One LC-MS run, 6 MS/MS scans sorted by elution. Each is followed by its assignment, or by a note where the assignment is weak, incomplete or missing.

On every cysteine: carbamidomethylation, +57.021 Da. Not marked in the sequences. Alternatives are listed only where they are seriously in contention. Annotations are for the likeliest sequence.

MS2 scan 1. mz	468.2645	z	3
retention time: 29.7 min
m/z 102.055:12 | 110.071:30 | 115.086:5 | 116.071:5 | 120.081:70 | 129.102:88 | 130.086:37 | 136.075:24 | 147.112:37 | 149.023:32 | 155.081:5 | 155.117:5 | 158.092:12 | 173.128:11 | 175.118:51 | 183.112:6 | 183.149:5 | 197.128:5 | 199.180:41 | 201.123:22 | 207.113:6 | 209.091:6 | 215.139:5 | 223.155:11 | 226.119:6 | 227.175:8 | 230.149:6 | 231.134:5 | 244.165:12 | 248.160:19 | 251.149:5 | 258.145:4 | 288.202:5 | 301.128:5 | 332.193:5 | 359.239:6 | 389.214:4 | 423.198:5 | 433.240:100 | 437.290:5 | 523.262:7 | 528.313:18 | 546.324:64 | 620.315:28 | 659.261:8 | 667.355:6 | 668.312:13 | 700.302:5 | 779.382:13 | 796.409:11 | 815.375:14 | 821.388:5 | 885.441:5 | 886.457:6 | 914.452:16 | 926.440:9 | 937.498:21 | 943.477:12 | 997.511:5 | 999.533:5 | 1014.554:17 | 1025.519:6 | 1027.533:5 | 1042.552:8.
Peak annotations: none
Proposed sequence: not identified

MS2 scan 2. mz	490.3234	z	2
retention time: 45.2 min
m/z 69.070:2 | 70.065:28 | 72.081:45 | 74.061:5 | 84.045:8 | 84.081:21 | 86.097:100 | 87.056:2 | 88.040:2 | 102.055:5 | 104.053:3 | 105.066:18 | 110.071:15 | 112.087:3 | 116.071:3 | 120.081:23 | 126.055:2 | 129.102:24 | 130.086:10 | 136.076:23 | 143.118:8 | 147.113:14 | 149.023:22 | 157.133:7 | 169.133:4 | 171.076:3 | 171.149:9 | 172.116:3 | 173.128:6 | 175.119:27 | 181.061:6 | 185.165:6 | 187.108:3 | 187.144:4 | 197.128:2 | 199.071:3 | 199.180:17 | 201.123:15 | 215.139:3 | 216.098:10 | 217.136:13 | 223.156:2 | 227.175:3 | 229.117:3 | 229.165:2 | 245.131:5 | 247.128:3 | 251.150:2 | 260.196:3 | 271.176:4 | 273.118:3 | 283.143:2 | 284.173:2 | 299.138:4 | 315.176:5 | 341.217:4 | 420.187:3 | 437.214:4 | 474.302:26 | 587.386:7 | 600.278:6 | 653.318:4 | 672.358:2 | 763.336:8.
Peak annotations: none
Proposed sequence: no confident match

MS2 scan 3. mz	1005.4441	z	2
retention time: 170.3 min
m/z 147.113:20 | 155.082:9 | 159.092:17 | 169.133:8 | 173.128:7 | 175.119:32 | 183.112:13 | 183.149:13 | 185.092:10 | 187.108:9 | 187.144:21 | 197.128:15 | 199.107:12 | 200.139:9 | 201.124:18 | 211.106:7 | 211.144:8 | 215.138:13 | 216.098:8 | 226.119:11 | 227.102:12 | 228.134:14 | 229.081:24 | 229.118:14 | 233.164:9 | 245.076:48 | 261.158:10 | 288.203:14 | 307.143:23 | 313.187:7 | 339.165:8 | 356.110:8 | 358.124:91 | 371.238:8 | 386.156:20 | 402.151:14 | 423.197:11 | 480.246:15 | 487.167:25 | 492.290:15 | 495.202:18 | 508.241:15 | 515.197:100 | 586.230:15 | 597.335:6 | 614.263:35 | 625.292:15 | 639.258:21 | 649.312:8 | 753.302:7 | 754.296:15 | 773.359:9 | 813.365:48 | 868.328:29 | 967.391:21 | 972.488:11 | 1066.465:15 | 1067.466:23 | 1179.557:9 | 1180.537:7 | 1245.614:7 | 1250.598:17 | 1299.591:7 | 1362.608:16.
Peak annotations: 147.113 y1, 307.143 y2, 495.202 y4, 639.258 y6, 753.302 y7, 868.328 y8
Proposed sequence: MAEEDVAALVIDNGSGMCK
Certainty: moderate

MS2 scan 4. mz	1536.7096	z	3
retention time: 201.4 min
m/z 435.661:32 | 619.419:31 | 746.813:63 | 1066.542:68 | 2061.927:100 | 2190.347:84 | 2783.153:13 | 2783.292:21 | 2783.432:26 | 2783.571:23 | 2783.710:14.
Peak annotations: none
Proposed sequence: none found

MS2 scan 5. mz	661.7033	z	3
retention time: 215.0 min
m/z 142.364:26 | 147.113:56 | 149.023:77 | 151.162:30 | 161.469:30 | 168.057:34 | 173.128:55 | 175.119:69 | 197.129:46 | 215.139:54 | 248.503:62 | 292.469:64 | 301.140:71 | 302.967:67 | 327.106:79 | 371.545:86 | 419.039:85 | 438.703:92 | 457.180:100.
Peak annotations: none
Proposed sequence: none found

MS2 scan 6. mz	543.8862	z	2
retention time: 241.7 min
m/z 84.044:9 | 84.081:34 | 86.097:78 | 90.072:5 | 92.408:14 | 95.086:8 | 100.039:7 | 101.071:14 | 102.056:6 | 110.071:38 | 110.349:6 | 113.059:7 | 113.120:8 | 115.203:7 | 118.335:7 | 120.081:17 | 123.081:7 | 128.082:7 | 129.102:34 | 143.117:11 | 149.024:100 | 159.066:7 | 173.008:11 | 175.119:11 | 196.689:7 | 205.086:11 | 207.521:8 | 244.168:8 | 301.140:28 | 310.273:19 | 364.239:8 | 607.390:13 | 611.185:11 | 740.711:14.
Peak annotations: none
Proposed sequence: unknown

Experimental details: Sample source (organism): Schistosoma mansoni. Sample conditions: material: male posterior third (back end); time: adult, 45 days after mouse infection; sex: male. Proteolysis: trypsin.